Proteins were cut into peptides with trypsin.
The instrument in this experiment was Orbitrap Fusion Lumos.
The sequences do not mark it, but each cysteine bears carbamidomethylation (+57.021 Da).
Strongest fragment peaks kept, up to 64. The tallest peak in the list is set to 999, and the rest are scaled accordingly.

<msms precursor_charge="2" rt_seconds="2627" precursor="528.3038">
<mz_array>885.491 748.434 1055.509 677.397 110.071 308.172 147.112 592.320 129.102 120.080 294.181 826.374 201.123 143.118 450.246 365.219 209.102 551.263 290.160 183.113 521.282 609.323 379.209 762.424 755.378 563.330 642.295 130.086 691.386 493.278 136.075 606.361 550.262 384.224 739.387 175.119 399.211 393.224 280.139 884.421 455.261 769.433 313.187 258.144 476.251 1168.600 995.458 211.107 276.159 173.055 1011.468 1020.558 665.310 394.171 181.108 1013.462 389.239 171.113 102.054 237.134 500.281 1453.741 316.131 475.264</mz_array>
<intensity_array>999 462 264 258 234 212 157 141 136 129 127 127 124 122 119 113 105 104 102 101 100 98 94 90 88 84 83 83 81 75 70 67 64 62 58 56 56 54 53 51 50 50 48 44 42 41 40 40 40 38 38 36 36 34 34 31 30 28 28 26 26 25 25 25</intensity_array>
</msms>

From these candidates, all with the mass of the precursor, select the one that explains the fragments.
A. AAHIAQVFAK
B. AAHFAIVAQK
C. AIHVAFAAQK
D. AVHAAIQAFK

The peptide is AVHAAIQAFK (D).

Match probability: 99%
Fragment matches:
| m/z | ion |
|---|---|
| 885.491 | y8 |
| 748.434 | y7 |
| 677.397 | y6 |
| 110.071 | H immonium |
| 308.172 | b3 |
| 147.112 | y1 |
| 129.102 | y1-H2O |
| 120.080 | F immonium |
| 294.181 | y2 |
| 143.118 | a2 |
| 450.246 | b5 |
| 365.219 | y3 |
| 209.102 | int. HA |
| 290.160 | b3-H2O |
| 379.209 | b4 |
| 762.424 | b8 |
| 563.330 | b6 |
| 130.086 | y1-NH3 |
| 691.386 | b7 |
| 493.278 | y4 |
| 606.361 | y5 |
| 384.224 | int. AAIQ |
| 393.224 | int. HAAI |
| 280.139 | int. HAA |
| 313.187 | int. AIQ |
| 476.251 | y4-NH3 |
| 181.108 | int. HA-CO |
| 171.113 | b2 |
| 237.134 | int. VH |
| 475.264 | y4-H2O |